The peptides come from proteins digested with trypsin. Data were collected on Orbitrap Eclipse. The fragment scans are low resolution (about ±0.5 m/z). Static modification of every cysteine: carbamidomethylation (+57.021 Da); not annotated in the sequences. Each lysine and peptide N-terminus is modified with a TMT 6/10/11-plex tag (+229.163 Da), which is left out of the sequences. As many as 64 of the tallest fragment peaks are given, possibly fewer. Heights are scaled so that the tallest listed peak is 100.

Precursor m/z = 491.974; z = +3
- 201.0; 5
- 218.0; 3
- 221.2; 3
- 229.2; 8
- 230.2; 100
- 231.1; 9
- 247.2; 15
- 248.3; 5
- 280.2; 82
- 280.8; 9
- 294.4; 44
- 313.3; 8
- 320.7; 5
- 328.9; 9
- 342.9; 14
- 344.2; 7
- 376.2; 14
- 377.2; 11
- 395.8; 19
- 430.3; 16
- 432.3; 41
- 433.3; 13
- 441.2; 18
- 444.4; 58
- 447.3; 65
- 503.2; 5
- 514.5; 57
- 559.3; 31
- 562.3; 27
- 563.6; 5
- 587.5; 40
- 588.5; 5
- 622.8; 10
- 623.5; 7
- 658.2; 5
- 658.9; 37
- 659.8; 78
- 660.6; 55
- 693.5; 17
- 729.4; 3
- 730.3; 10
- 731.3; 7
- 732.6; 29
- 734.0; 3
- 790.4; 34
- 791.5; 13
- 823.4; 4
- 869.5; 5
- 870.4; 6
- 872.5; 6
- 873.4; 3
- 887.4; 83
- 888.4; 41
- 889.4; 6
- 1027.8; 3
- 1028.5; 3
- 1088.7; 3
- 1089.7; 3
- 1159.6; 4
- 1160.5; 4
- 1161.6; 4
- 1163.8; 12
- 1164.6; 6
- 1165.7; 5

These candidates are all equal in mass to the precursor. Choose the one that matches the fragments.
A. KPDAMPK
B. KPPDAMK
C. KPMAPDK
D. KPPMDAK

Option D, KPPMDAK. Matches (b and y ions) = 9 for A, 9 for B, 10 for C and 13 for D.

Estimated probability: 99%
Peak identities:
- 376.2: y1
- 447.3: y2
- 562.3: y3
- 693.5: y4
- 790.4: y5
- 395.8: y5++
- 887.4: y6
- 444.4: y6++
- 587.5: b1
- 294.4: b1++
- 342.9: b2++
- 514.5: b5++
- 430.3: y2-NH3
- 869.5: y6-H2O
- 870.4: y6-NH3
- 588.5: b1 M+1
- 791.5: y5 M+1
- 888.4: y6 M+1